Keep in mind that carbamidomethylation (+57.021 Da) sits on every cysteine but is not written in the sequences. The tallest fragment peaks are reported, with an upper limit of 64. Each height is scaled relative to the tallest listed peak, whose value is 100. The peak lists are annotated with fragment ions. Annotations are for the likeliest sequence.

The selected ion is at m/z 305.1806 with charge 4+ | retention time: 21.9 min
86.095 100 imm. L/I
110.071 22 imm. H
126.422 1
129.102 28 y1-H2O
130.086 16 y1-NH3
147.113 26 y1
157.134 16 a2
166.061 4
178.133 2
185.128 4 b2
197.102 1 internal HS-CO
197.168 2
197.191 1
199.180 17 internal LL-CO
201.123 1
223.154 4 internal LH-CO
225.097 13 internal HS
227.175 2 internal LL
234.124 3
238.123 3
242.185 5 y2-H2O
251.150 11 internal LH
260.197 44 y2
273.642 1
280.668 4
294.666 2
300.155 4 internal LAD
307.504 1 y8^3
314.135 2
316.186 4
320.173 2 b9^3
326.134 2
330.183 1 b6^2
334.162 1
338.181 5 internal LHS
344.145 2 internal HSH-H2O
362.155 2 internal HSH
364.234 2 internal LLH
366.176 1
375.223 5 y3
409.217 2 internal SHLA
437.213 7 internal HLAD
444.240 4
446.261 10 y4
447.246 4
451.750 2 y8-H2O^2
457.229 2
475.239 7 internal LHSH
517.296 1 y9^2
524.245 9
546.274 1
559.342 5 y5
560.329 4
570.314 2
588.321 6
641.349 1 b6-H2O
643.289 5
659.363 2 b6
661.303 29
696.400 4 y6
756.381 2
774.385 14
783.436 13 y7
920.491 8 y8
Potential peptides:
#1 ALLHSHLADLK, 99%
Monoisotopic mass: 1216.6928 Da
Backbone bonds with an ion: 9 of 10
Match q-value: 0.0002
Protein: Septin-type G domain-containing protein (SMACR_06002, A0A8S8ZEW2)
Protein's organism: Sordaria macrospora
Order not fixed by the main ion series: A1-L2

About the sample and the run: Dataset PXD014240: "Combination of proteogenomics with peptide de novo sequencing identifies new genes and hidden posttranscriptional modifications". Organism of origin: Sordaria macrospora. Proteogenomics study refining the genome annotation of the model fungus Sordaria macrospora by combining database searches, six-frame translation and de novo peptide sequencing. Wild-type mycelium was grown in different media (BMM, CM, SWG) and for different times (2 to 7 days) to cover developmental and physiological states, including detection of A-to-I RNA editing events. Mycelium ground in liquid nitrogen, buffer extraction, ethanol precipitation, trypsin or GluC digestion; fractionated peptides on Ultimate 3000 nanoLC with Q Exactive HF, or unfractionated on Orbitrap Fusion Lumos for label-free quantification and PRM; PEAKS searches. Recorded for this sample: strain: R19027 (wild type); genotype: wild type; genome: PRJNA391581; material: mycelium; time: 7 days; medium: BMM liquid medium; method: trypsin digestion, pH 8. Protein digestion was performed with trypsin.